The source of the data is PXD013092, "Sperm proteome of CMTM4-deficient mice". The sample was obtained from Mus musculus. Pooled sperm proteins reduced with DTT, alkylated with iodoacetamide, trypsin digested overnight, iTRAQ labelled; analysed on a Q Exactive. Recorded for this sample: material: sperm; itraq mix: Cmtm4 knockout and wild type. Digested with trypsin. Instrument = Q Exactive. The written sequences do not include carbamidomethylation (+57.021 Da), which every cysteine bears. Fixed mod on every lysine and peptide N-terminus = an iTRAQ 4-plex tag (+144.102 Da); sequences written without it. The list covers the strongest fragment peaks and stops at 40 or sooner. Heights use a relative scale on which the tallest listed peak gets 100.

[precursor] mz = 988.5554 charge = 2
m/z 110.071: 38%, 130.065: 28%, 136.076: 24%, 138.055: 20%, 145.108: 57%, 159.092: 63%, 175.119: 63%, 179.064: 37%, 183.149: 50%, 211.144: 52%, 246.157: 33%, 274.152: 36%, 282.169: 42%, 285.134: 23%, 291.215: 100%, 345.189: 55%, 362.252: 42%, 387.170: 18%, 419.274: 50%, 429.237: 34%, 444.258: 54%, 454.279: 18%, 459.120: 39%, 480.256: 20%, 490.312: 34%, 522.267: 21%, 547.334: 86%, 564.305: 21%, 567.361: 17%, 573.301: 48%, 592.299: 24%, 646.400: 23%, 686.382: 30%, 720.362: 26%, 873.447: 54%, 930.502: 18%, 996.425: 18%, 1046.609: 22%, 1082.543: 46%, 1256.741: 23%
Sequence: HFYQPIWTLVGAGAK [99%]
Chemical formula: C90[13C]6H142N22[15N]2O21
Error: +2.0 ppm
Matched intensity: 55%
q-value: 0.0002
Source protein: Sulfide:quinone oxidoreductase, mitochondrial (Sqor, Q9R112)
Measured neutral mass: 1975.096 Da
Interpreted peaks:
110.071 immonium H
136.076 immonium Y
145.108 tag ion
159.092 immonium W
183.149 int PI-CO
211.144 int PI
282.169 b1
291.215 y1
362.252 y2
419.274 y3
429.237 b2
490.312 y4
547.334 y5
564.305 a3
592.299 b3
646.400 y6
720.362 b4
930.502 b6
1046.609 y9
1256.741 y11